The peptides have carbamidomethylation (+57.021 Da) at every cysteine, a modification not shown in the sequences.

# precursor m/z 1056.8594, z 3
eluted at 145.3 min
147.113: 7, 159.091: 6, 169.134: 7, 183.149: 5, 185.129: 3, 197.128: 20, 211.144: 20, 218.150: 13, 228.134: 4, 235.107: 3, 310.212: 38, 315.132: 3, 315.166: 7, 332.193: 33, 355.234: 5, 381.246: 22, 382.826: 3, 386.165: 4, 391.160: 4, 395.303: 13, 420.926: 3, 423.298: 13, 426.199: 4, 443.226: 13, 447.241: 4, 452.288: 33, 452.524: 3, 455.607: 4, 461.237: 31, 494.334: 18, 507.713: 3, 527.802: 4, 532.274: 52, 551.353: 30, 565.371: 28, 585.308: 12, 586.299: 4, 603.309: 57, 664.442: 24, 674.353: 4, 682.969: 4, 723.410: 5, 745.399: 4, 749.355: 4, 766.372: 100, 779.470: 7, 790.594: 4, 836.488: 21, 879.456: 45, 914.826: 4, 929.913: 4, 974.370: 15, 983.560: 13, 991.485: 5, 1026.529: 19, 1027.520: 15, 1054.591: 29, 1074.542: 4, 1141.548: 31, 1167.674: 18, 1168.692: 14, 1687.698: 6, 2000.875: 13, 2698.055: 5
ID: PVIAAVNGFALGGGCELALGCDFIYAAENAK (almost certain)
Modifications: only the fixed ones; Elemental formula: C141H218N36O43S2; Explained intensity: 63%; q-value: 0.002; Residues whose order the peaks leave open: P1-V2, N7-C21
Ion assignments: 766.372 y7 | 603.309 y6 | 532.274 y5 | 879.456 y8 | 310.212 b3 | 332.193 y3 | 452.288 b5 | 461.237 y4 | 1141.548 y10 | 551.353 b6 | 381.246 b4 | 197.128 b2 | 1026.529 y9 | 218.150 y2 | 443.226 y4-H2O | 585.308 y6-H2O | 147.113 y1 | 169.134 a2 | 315.166 y3-NH3 | 355.234 internal-VIAA | 991.485 y29³⁺ | 749.355 y7-NH3 | 386.165 internal-AAEN | 228.134 internal-LGG | 235.107 internal-YA | 315.132 internal-AEN | 185.129 internal-IA

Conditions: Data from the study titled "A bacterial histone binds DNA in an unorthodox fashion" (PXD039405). Sample details: organism: Bdellovibrio bacteriovorus; material: cells; extract: whole cell extract; method: Q Exactive, HCD, 120 min gradient. Enzyme used for proteolysis: trypsin. Ions fragmented via HCD.